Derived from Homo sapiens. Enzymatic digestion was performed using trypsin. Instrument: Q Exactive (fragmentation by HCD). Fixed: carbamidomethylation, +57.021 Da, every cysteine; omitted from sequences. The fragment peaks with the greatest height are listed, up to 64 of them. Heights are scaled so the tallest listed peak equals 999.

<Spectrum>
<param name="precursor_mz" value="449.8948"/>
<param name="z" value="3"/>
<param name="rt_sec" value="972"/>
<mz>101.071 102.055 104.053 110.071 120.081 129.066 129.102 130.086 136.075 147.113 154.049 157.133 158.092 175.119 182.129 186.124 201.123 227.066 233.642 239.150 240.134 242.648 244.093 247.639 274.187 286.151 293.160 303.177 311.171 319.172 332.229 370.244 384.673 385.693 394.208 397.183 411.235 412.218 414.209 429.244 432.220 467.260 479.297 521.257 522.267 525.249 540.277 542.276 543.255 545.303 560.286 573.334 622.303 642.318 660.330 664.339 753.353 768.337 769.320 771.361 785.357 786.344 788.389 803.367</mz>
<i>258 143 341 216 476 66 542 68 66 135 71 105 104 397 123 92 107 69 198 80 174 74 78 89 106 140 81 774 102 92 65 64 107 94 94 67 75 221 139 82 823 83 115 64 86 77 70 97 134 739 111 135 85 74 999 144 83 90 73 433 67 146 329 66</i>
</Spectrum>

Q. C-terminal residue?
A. Arginine, symbol R.

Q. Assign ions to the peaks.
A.
175.119 y1 +R
303.177 y2 +Q
432.220 y3 +E
545.303 y4 +L
660.330 y5 +D
788.389 y6 +Q
429.244 b4
560.286 b5 +M
803.367 b7 +QD
158.092 y1-NH3
286.151 y2-NH3
414.209 y3-H2O
642.318 y5-H2O
771.361 y6-NH3
385.693 y6-H2O++
239.150 b2-H2O
240.134 b2-NH3
120.081 b2-H2O++
311.171 b3-NH3
411.235 b4-H2O
412.218 b4-NH3
542.276 b5-H2O
543.255 b5-NH3
785.357 b7-H2O
786.344 b7-NH3
101.071 a1
244.093 int QD
102.055 immonium E
104.053 immonium M

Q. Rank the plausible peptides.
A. QKATMQDLEQR 0.99

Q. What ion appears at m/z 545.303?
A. m/z 545.303 is y4: the last 4 residues (LEQR), charge 1+.